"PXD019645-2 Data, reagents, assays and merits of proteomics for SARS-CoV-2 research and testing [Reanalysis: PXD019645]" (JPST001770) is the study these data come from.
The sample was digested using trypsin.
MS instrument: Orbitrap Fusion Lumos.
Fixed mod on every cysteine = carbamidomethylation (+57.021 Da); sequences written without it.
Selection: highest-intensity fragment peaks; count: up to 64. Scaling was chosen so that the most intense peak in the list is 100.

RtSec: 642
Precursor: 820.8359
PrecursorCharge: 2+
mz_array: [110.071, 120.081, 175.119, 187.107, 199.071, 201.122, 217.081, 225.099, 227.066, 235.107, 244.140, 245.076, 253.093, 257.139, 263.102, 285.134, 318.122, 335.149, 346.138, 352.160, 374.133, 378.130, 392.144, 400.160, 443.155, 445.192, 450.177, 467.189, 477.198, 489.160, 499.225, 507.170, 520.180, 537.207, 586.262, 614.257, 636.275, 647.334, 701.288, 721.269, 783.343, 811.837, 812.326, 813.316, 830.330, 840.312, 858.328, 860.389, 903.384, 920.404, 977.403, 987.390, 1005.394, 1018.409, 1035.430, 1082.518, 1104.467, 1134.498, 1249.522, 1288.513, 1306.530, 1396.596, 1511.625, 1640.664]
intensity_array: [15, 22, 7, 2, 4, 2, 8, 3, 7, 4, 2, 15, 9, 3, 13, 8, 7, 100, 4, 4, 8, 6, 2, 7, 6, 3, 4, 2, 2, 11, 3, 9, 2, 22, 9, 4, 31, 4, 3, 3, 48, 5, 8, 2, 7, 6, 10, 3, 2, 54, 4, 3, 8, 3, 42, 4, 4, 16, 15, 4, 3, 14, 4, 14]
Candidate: EDFDVDHFVSDCR [very high, 99%]
Mods: only the fixed ones; Calculated monoisotopic mass: 1639.6573 Da; Mass error: -0.0 ppm; Intensity explained: 92%; Cleavages seen: 12 of 12; Measured neutral mass: 1639.657 Da
Interpreted peaks:
- y1+, 175.119
- y2+, 335.149
- y3+, 450.177
- y4+, 537.207
- y5+, 636.275
- y6+, 783.343
- y7+, 920.404
- y8+, 1035.430
- y9+, 1134.498
- y10+, 1249.522
- y11+, 1396.596
- y12+, 1511.625
- b2+, 245.076
- b3+, 392.144
- b4+, 507.170
- b6+, 721.269
- b7+, 858.328
- b8+, 1005.394
- b9+, 1104.467
- b11+, 1306.530
- y2-NH3+, 318.122
- y4-NH3+, 520.180
- y7-NH3+, 903.384
- y8-NH3+, 1018.409
- b2-H2O+, 227.066
- b3-H2O+, 374.133
- b4-H2O+, 489.160
- b7-H2O+, 840.312
- b8-H2O+, 987.390
- b11-H2O+, 1288.513
- a2+, 217.081
- a7+, 830.330
- a8+, 977.403
- prec-H2O++, 811.837
- prec-NH3++, 812.326
- prec+, 1640.664
- internal VS, 187.107
- internal DH-CO, 225.099
- internal DF-CO, 235.107
- internal DH, 253.093
- internal HF-CO, 257.139
- internal DF, 263.102
- internal HF, 285.134
- internal VDH, 352.160
- internal DFD, 378.130
- internal DHF, 400.160
- internal DVDH, 467.189
- internal DFDV, 477.198
- imm(H), 110.071
- imm(F), 120.081